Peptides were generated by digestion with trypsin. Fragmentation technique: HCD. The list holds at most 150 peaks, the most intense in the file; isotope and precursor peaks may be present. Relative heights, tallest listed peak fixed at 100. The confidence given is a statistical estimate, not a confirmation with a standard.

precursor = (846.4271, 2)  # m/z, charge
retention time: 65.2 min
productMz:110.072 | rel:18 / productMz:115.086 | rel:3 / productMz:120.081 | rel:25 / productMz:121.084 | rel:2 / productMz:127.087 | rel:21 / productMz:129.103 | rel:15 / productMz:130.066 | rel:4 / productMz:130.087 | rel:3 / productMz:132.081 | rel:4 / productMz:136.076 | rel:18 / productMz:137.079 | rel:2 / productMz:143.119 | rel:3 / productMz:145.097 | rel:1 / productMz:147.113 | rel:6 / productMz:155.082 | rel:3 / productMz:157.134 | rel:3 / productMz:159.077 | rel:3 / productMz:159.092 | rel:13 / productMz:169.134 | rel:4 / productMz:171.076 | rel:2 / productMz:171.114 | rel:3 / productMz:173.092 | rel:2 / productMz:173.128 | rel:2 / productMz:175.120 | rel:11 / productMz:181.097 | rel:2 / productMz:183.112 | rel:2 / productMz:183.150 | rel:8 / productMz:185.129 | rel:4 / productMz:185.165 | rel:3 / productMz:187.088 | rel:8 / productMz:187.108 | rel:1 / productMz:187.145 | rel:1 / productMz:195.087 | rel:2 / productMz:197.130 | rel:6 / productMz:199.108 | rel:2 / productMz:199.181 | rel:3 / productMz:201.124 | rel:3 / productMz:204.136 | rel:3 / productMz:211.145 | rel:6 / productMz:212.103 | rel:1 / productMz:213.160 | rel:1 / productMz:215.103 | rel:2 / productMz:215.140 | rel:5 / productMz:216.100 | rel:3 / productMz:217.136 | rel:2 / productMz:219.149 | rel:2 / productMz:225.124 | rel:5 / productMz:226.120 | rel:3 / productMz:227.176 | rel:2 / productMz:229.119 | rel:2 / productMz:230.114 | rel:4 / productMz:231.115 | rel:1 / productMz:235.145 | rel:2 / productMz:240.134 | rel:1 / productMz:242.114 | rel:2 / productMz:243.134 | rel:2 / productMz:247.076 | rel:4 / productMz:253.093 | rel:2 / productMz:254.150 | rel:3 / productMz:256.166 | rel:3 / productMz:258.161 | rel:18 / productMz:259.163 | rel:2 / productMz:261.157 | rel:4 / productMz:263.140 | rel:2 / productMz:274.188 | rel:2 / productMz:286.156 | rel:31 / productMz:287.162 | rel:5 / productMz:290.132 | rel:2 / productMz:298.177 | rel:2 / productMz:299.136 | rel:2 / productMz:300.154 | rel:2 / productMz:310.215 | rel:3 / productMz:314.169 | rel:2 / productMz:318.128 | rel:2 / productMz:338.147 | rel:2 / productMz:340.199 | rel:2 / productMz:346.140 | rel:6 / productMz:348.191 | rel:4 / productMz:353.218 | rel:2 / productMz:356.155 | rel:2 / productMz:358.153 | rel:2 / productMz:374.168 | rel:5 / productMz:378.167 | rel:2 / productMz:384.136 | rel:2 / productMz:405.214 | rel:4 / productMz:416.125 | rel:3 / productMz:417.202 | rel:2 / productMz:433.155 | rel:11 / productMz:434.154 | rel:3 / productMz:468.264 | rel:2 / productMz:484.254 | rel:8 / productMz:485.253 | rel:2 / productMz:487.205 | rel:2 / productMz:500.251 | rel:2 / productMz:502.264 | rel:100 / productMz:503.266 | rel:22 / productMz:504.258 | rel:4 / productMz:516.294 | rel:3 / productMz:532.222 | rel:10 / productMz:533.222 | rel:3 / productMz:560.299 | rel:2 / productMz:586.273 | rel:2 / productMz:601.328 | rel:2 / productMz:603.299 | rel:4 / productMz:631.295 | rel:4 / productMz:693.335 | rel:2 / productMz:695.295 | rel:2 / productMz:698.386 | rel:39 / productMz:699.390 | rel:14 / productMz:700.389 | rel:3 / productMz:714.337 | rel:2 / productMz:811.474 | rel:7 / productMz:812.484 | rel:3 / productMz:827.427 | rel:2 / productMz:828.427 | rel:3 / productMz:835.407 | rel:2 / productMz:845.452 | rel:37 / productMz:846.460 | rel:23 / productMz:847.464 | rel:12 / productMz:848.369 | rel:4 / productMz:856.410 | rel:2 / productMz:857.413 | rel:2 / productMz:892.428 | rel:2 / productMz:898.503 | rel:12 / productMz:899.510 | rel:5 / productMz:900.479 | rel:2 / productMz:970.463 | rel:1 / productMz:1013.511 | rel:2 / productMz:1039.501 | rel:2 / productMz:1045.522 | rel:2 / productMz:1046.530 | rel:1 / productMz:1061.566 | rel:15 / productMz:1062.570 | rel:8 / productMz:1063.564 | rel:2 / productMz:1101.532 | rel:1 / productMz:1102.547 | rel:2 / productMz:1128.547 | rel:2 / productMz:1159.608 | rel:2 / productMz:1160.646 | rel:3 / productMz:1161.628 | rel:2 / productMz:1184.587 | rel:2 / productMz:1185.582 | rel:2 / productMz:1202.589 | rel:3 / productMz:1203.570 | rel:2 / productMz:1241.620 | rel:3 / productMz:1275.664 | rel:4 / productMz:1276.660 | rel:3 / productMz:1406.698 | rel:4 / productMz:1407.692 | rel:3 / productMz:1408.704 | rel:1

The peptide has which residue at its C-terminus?
Lysine, written K.

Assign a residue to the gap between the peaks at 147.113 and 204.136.
It works out to 57.023, which fits glycine (G) (residue mass 57.021).

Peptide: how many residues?
16 residues in total.

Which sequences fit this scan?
{"VWMDVYSLPVPGSGGK": "firm"}

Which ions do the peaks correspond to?
127.087 -> int. PG-CO, 129.103 -> y1-H2O, 130.087 -> y1-NH3, 136.076 -> immonium Y, 137.079 -> immonium Y isotope, 147.113 -> y1, 155.082 -> int. PG, 159.092 -> immonium W, 169.134 -> int. PV-CO, 173.128 -> int. SL-CO, 183.112 -> int. SL-H2O, 183.150 -> int. LP-CO, 187.108 -> y2-NH3, 197.130 -> int. PV, 201.124 -> int. SL, 204.136 -> y2, 211.145 -> int. LP, 215.103 -> int. DV, 235.145 -> int. VY-CO, 242.114 -> int. PGS, 247.076 -> int. MD, 254.150 -> int. VPG, 258.161 -> a2, 259.163 -> a2 isotope, 261.157 -> y3, 263.140 -> int. VY, 286.156 -> b2, 287.162 -> b2 isotope, 290.132 -> int. WM-CO, 298.177 -> int. SLP, 299.136 -> int. PGSG, 310.215 -> int. LPV, 318.128 -> int. WM, 348.191 -> y4, 356.155 -> int. PGSGG, 378.167 -> int. DVY, 405.214 -> y5, 417.202 -> b3, 433.155 -> int. WMD, 434.154 -> int. WMD isotope, 484.254 -> y6-H2O, 502.264 -> y6, 503.266 -> y6 isotope, 532.222 -> b4, 533.222 -> b4 isotope, 601.328 -> y7, 603.299 -> a5, 631.295 -> b5, 698.386 -> y8, 699.390 -> y8 isotope, 700.389 -> y8 2nd isotope, 811.474 -> y9, 812.484 -> y9 isotope, 898.503 -> y10, 899.510 -> y10 isotope, 1061.566 -> y11, 1062.570 -> y11 isotope, 1063.564 -> y11 2nd isotope, 1160.646 -> y12, 1275.664 -> y13, 1276.660 -> y13 isotope, 1406.698 -> y14, 1407.692 -> y14 isotope, 1408.704 -> y14 2nd isotope

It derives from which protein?
Aconitase/3-isopropylmalate dehydratase large subunit alpha/beta/alpha domain-containing protein (LOC123131953, A0A3B6NLL1), residues 412 to 427; the same sequence is also encoded elsewhere (other genes: 4).

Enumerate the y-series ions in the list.
y1, y2, y3, y4, y5, y6, y7, y8, y9, y10, y11, y12, y13 and y14.

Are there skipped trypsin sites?
None were missed.

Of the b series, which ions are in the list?
b2, b3, b4 and b5.